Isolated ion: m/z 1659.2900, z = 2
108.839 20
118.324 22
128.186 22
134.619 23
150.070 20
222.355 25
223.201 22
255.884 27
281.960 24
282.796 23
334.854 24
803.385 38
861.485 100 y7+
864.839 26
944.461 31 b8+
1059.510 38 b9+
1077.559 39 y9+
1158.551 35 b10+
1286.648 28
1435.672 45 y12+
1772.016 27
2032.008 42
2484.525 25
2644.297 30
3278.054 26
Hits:
1) TVC[Carbamidomethyl]IYGHLDVQPAALEDGWDSEPFTLVER (about even, 60%)
2) none of these (about even, 40%)
Neutral mass: 3316.565 Da

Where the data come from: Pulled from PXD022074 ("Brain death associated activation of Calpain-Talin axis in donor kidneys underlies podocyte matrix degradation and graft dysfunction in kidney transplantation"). Derived from Homo sapiens. Sample details: run type: fraction series; material: kidney cortex biopsy, pooled; fraction: gel slice 13. Proteins were cut into peptides with trypsin. For these measurements the instrument was Q Exactive HF.